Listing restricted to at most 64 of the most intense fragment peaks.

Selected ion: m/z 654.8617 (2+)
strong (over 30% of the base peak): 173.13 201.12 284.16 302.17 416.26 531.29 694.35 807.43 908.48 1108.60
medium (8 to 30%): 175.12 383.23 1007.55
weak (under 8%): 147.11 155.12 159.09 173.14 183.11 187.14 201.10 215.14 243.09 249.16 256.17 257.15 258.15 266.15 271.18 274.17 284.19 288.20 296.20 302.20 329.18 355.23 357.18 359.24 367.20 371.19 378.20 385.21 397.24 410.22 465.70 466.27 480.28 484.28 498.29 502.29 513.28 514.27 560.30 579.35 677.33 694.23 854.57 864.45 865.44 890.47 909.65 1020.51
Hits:
1) SITVTLYN[Deamidated]GAIR	confident, 99%
Mods: deamidation on N8; Molecular formula: C58H97N15O19; Theoretical neutral mass: 1307.7085 Da; Mass error: +0.3 ppm; Backbone bonds with an ion: 10 of 11; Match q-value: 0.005; Protein match: Methyl-viologen-reducing hydrogenase subunit G (MMINT_04830, R9T554); Position in protein: 58-69
Fragment matches:
ion	m/z
a2	173.13
y1	175.12
b2-H2O	183.11
int(IT-CO)	187.14
b2	201.12
int(IT)	215.14
y2-NH3	271.18
a3	274.17
b3-H2O	284.16
y2	288.20
b3	302.17
int(N[Deamidated]GAI)	357.18
y3	359.24
int(TLY)	378.20
b4-H2O	383.23
y4	416.26
b5-H2O	484.28
b5	502.29
y5-NH3	514.27
y5	531.29
y6-NH3	677.33
y6	694.35
y7	807.43
y8-H2O	890.47
y8	908.48
y9	1007.55
y10	1108.60

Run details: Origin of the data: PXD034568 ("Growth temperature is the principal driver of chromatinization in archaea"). Sample details: organism: Methanomassiliicoccus luminyensis; strain: DSM 25720; material: cells; extract: whole cell extract; time: 10 days growth. Enzyme: trypsin. These are HCD spectra acquired on Q Exactive.